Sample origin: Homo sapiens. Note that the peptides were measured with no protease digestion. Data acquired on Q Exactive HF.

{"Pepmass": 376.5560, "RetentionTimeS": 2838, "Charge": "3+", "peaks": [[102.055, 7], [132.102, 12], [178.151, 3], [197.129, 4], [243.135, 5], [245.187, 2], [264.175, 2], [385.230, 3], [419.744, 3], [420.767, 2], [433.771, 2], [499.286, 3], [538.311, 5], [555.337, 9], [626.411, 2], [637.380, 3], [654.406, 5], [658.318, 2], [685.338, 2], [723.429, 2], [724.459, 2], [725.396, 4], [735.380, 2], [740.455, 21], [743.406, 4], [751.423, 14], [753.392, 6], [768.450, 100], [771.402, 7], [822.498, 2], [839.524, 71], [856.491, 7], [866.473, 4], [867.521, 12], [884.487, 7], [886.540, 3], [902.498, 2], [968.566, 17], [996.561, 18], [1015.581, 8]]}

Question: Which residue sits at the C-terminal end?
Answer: Leucine or isoleucine, written L/I.

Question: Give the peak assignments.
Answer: 132.102 (y1); 555.337 (b4); 654.406 (b5); 768.450 (b6); 867.521 (b7); 996.561 (b8); 243.135 (y2-H2O); 685.338 (y6-NH3); 538.311 (b4-NH3); 637.380 (b5-NH3); 751.423 (b6-NH3); 626.411 (a5); 740.455 (a6); 839.524 (a7); 968.566 (a8); 102.055 (E immonium)

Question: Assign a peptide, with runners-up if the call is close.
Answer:
#1 RRIEVNVEL - confident, 99%

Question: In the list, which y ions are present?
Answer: y1.

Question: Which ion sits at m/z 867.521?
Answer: The ion observed at m/z 867.521 is b7. It represents the first 7 residues (RRIEVNV), charge 1+.